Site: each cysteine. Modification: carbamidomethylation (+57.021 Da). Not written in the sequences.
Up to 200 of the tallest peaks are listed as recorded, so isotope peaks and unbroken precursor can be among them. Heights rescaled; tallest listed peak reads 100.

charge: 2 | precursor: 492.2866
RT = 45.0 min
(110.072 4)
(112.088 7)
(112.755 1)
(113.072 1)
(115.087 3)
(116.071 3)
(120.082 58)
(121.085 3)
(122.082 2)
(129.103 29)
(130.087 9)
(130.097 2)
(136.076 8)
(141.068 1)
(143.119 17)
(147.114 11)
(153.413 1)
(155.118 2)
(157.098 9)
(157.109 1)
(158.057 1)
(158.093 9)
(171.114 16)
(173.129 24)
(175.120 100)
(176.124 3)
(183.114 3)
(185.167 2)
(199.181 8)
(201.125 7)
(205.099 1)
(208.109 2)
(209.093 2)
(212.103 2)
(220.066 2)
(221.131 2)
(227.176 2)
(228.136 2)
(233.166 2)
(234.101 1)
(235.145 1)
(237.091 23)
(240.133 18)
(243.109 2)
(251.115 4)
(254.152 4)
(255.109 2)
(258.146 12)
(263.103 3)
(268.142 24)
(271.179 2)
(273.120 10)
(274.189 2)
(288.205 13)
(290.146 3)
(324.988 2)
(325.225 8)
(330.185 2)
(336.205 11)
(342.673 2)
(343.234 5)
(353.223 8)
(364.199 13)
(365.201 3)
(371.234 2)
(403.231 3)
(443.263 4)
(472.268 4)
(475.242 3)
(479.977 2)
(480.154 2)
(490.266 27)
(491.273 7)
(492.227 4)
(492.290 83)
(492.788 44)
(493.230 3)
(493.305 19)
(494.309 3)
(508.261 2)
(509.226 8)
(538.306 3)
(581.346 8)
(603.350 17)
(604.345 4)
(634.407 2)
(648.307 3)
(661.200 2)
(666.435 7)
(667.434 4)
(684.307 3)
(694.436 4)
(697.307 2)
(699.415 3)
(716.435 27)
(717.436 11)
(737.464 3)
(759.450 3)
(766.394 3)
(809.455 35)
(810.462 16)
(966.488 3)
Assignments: 112.09 is imm R-NH3, 157.11 is y1-H2O, 158.09 is y1-NH3, 173.13 is internal LS-CO, 175.12 is y1, 176.12 is y1 M+1, 183.11 is internal LS-H2O, 199.18 is internal IL-CO, 201.13 is internal LS, 227.18 is internal IL, 251.12 is b2-NH3, 268.14 is b2, 273.12 is y2-NH3, 290.15 is y2, 364.20 is b3-NH3, 365.20 is b3-NH3 M+1, 403.23 is y3, 490.27 is y4, 491.27 is y4 M+1, 492.29 is precursor(2+), 492.79 is precursor(2+) M+1, 581.35 is b5, 603.35 is y5, 666.44 is a6, 667.43 is a6 M+1, 694.44 is b6, 699.42 is y6-NH3, 716.44 is y6, 717.44 is y6 M+1, 809.46 is b7, 810.46 is b7 M+1
Candidate: [Gln->pyro-Glu]-QRILSIDR
Posterior probability: 99%
Error: +2.7 ppm
Intensity explained: 56%
Protein match: EPM2A-interacting protein 1 (EPM2AIP1, Q7L775)
Species: Homo sapiens
Measured neutral mass: 982.559 Da

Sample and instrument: Material from Homo sapiens was analysed. The proteins had been digested by trypsin. MS2 fragmentation method: HCD.